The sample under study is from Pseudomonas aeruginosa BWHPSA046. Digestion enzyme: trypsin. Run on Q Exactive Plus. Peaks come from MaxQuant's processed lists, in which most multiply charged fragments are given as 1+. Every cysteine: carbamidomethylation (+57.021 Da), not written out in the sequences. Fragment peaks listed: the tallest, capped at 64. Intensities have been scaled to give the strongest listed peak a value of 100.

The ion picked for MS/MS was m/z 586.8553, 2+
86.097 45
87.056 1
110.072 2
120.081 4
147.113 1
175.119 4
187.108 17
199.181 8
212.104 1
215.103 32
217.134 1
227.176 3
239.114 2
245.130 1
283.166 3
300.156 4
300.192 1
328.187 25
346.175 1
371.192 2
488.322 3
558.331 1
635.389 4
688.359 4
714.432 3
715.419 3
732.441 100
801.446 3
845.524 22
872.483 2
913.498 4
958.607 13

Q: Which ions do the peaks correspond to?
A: 86.097 = imm L/I; 120.081 = imm F; 175.119 = y1; 187.108 = a2; 199.181 = internal-IL-CO; 215.103 = b2; 217.134 = internal-PF-CO; 227.176 = internal-IL; 245.130 = internal-PF; 300.192 = a3; 328.187 = b3; 346.175 = internal-PFT; 488.322 = y4; 558.331 = internal-PFTVL; 635.389 = y5; 714.432 = y6-H2O; 715.419 = y6-NH3; 732.441 = y6; 845.524 = y7; 958.607 = y8

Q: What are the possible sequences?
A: DVILPFTVLR [very high]

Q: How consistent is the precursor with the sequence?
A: The m/z calculates to 586.8555, so the error is -0.4 ppm.

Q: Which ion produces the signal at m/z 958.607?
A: The peak at m/z 958.607 is y8: the last 8 residues (ILPFTVLR), charge 1+.